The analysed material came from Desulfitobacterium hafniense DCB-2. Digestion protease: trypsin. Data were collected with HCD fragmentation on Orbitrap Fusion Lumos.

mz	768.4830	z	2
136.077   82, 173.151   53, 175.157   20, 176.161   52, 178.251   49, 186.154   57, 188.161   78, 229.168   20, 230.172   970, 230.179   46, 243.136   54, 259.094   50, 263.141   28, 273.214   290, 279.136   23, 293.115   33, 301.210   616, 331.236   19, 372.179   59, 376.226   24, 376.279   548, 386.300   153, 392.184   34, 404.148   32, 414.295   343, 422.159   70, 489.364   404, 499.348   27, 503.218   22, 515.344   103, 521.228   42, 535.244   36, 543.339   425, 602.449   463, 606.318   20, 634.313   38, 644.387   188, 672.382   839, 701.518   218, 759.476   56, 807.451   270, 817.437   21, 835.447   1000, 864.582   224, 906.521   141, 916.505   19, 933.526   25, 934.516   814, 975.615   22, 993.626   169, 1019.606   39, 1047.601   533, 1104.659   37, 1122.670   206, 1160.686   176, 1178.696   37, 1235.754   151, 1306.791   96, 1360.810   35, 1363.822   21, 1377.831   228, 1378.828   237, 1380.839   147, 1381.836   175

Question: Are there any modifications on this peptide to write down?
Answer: Yes; a TMT 6/10/11-plex tag on the N-terminus and a TMT 6/10/11-plex tag on K9.

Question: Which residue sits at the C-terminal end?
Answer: Residue: lysine (K).

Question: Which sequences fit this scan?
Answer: (+229.16)-AIEEYVLLK(+229.16)
Est. probability: 99%

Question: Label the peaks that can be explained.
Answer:
136.077 → immonium Y
230.172 → intact tag
243.136 → internal IE
259.094 → internal EE
263.141 → internal YV
273.214 → a(1)+
293.115 → internal EY
301.210 → b(1)+
372.179 → internal IEE
376.226 → internal YVL
376.279 → y(1)+
386.300 → a(2)+
392.184 → internal EYV
404.148 → internal EEY-H2O
414.295 → b(2)+
422.159 → internal EEY
489.364 → y(2)+
515.344 → a(3)+
521.228 → internal EEYV
535.244 → internal IEEY
543.339 → b(3)+
602.449 → y(3)+
644.387 → a(4)+
672.382 → b(4)+
701.518 → y(4)+
759.476 → parent-H2O++
807.451 → a(5)+
817.437 → b(5)-H2O+
835.447 → b(5)+
864.582 → y(5)+
906.521 → a(6)+
916.505 → b(6)-H2O+
934.516 → b(6)+
975.615 → y(6)-H2O+
993.626 → y(6)+
1019.606 → a(7)+
1047.601 → b(7)+
1104.659 → y(7)-H2O+
1122.670 → y(7)+
1160.686 → b(8)+
1235.754 → y(8)+

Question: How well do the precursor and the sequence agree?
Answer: Theory gives m/z 768.4761; the error is then +9.0 ppm.

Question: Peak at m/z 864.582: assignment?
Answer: At m/z 864.582 the ion is y(5)+, which denotes the last 5 residues (YVLLK), charge 1+.

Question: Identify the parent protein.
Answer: Cof-like hydrolase (Dhaf_4730, B8FYX3), residues 260 to 268.

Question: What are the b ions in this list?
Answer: b1, b2, b3, b4, b5, b6, b7 and b8.